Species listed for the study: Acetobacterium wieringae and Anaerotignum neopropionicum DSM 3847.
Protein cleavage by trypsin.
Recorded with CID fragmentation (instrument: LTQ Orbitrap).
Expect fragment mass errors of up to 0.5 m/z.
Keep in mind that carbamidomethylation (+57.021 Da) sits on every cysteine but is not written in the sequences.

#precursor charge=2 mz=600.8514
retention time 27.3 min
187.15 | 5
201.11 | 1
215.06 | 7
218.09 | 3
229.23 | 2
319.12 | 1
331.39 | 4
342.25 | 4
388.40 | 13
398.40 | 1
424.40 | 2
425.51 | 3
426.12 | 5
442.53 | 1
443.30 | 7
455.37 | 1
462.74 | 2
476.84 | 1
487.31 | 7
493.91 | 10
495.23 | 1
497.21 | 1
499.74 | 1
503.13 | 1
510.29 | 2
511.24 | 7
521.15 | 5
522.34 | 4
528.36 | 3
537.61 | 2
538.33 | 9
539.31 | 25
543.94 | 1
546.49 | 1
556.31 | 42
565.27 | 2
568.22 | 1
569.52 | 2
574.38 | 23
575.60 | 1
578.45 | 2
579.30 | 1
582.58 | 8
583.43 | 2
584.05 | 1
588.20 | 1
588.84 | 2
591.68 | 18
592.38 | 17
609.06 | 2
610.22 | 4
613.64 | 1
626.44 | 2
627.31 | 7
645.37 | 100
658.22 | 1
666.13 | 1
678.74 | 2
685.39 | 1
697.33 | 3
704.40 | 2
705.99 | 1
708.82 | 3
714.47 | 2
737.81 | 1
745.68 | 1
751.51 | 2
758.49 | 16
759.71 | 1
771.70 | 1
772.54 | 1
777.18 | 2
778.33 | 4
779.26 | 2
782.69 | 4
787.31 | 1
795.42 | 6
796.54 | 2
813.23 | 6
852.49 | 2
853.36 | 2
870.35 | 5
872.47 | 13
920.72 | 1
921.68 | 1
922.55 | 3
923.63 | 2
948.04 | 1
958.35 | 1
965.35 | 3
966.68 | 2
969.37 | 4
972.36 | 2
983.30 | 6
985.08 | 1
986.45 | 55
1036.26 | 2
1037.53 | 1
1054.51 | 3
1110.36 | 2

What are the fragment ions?
y2 +AK = 218.09, y4 +GL = 388.40, y5 +V = 487.31, y6 +S = 574.38, y7 +A = 645.37, y8 +I = 758.49, y9 +N = 872.47, y10 +N = 986.45, y10 2+ = 493.91, b2 +TL = 215.06, b4 +NN = 443.30, b5 +I = 556.31, b9 = 870.35, b11 +LA = 1054.51, b4-NH3 = 426.12, b5-H2O = 538.33, b5-NH3 = 539.31, b6-NH3 = 610.22, b7-NH3 = 697.33, b8-H2O = 795.42, b9-H2O = 852.49, b9-NH3 = 853.36, a2 = 187.15, a5 = 528.36, prec-H2O 2+ = 591.68, b8-H2O 13C = 796.54

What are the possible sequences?
TLNNIASVGLAK
How sure: 99%

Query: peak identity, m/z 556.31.
Peak m/z 556.31 -> b5: the first 5 residues (TLNNI), charge 1+.

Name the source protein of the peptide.
D-3-phosphoglycerate dehydrogenase (CLNEO_00450, A0A136WHU5, Anaerotignum neopropionicum), residues 6 to 17.

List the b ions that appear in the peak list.
b2, b4, b5, b9 and b11.